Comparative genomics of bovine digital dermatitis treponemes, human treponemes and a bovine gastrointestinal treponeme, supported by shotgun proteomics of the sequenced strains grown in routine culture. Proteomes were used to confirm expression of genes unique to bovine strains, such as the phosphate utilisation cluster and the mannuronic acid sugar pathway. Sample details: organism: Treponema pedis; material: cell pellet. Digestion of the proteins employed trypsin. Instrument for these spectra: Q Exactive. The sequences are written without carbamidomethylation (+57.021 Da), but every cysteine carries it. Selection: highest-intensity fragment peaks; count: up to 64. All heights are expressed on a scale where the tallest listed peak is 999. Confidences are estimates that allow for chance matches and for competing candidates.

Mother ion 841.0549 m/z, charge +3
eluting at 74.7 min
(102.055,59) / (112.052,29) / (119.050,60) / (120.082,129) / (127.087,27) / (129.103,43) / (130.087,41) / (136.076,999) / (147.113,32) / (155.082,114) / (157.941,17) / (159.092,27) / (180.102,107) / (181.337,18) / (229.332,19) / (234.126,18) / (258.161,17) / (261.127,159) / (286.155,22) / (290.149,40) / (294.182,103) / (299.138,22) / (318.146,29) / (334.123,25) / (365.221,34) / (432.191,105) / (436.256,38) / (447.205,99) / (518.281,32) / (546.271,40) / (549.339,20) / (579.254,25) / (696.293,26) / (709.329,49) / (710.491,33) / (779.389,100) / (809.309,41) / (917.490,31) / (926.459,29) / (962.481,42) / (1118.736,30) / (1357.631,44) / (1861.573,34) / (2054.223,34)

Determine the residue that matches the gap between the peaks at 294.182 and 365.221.
The residue mass of alanine (A) is 71.037, which matches the gap of 71.039.

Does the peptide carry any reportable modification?
Yes, the peptide is modified: oxidation on M2.

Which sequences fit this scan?
IM[Oxidation]WVYYEYPGYNFDDLAAFK
How sure: 0.99

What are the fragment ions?
immonium E = 102.055 | immonium F = 120.082 | internal-PG-CO = 127.087 | y1-H2O = 129.103 | y1-NH3 = 130.087 | immonium Y = 136.076 | y1 = 147.113 | internal-PG = 155.082 | immonium W = 159.092 | internal-WV-CO = 258.161 | b2 = 261.127 | internal-WV = 286.155 | internal-AAF = 290.149 | y2 = 294.182 | internal-YPG = 318.146 | internal-M[Oxidation]W = 334.123 | y3 = 365.221 | y4 = 436.256 | b3 = 447.205 | a4 = 518.281 | b4 = 546.271 | y5 = 549.339 | internal-PGYNF = 579.254 | b5 = 709.329 | y7 = 779.389 | y8 = 926.459 | y12 = 1357.631

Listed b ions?
b2, b3, b4 and b5.

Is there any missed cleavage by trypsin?
None were missed.

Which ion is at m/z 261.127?
m/z 261.127 represents b2, namely the first 2 residues (IM), charge 1+.